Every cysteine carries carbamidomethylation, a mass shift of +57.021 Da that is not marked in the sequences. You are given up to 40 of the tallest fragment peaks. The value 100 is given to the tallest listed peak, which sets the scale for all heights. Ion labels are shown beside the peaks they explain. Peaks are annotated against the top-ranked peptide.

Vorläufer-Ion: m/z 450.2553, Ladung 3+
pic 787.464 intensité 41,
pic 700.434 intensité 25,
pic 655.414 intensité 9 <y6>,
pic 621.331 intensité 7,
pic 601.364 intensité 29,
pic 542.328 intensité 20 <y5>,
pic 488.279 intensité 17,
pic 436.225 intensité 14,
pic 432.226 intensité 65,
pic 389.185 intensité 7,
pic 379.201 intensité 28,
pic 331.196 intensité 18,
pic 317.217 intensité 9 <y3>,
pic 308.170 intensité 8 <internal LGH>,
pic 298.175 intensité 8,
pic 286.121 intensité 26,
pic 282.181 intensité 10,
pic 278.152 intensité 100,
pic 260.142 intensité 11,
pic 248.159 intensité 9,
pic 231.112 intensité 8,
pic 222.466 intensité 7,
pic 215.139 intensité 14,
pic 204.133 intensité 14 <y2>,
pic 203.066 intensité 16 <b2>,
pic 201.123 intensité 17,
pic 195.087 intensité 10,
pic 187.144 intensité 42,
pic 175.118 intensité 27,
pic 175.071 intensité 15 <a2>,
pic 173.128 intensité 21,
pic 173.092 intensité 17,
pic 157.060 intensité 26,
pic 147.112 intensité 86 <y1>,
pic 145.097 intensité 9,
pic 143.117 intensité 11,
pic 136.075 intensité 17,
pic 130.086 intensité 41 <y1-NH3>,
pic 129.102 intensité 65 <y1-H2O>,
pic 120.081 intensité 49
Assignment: SDALGHILPQLGK
Conf.: almost certain
Modified residues: none
Molecular formula: C60H101N17O18
Calculated mass: 1347.7510 Da
Precursor mass error: -5.2 ppm
Explained intensity: 29%
Protein: Phosphatidate phosphatase LPIN3 (Lpin3, Q99PI4)
Protein positions: 649-661
Species: Mus musculus
Neutral mass: 1347.744 Da
Stretches of unproven order: S1-D2, A3-I7, P9-Q10

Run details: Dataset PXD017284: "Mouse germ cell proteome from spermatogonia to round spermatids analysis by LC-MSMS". The sample analysed here came from Mus musculus. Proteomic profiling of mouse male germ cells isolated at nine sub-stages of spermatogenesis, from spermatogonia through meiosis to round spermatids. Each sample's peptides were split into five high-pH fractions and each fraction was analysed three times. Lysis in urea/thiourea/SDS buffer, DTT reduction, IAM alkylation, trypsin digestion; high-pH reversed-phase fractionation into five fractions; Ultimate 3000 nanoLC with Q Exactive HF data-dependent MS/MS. The peptides come from proteins digested with trypsin. Spectra from Q Exactive HF, fragmentation method HCD.